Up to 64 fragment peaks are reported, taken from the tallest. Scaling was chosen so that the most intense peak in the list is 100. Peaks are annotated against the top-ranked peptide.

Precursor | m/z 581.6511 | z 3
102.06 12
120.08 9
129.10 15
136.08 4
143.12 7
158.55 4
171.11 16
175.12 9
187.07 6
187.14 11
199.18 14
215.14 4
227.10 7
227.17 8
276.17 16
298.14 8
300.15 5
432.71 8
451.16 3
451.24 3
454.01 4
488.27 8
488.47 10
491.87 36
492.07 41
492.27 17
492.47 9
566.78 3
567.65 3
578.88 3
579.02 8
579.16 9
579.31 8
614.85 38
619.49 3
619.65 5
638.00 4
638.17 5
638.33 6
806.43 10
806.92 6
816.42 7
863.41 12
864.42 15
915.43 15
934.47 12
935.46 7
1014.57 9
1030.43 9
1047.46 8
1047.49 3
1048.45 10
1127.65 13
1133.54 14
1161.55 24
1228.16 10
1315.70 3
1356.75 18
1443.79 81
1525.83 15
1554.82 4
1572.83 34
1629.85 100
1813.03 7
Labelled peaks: 175.12 = y1 | 451.24 = y8²⁺ | 1014.57 = y9 | 1127.65 = y10 | 614.85 = y11²⁺ | 1356.75 = y12 | 1443.79 = y13 | 1572.83 = y14 | 1629.85 = y15 | 171.11 = b2 | 300.15 = b3 | 1554.82 = y14-H2O | 806.43 = y15-H2O²⁺ | 806.92 = y15-NH3²⁺ | 143.12 = a2 | 187.07 = GE internal | 187.14 = TL-CO internal | 199.18 = LL-CO internal | 215.14 = TL internal | 227.17 = LL internal | 102.06 = Imm-E
Candidates, best first:
1) LGESQTLLAAAVERER: high, 99%
Modified residues: none | Monoisotopic mass: 1741.9323 Da | Observed mass: 1741.931 Da | Residues the ladder does not order: A9-E15

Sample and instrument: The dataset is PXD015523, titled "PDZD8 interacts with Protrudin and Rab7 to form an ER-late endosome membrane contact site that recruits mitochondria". The sample material stems from Homo sapiens. Recorded for this sample: strain: HCT116; material: cells; treatment: DSP crosslinking; extract: immunoprecipitation, on-bead tryptic digest. Protein cleavage by trypsin. The instrument used was Q Exactive Plus. The peak lists were processed by MaxQuant, which moves fragments of known charge to their 1+ m/z.